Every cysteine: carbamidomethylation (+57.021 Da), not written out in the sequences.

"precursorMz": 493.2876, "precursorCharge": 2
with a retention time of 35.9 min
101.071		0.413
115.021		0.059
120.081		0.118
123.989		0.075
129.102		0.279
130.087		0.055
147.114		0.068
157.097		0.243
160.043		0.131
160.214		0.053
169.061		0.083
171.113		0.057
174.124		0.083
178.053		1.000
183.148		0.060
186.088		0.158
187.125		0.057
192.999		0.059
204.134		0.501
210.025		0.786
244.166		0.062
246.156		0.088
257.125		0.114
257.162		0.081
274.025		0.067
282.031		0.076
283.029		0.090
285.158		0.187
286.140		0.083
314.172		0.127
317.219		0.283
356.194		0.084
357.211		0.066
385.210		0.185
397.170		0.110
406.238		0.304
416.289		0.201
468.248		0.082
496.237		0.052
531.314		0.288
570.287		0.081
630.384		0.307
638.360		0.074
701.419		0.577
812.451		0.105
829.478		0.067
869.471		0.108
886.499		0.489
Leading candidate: VGQAVDVIGK (confidence 99%)
Modifications: none; Formula: C43H76N12O14; Precursor error: +0.3 ppm; Share of listed intensity explained: 62%; Cleavages seen: 9 of 9; Stretches of unproven order: none
Fragment matches:
m/z 147.114: y1
m/z 204.134: y2
m/z 317.219: y3
m/z 416.289: y4
m/z 531.314: y5
m/z 630.384: y6
m/z 701.419: y7
m/z 829.478: y8
m/z 886.499: y9
m/z 157.097: b2
m/z 285.158: b3
m/z 356.194: b4
m/z 570.287: b6
m/z 130.087: y1-NH3
m/z 812.451: y8-NH3
m/z 406.238: y8-H2O^2
m/z 869.471: y9-NH3
m/z 129.102: a2
m/z 257.162: a3
m/z 171.113: int. AV
m/z 186.088: int. GQ
m/z 257.125: int. GQA
m/z 286.140: int. AVD
m/z 314.172: int. VDV
m/z 385.210: int. AVDV
m/z 101.071: imm. Q

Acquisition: Proteolysis: trypsin. Precursors were fragmented using HCD; instrument: Q Exactive.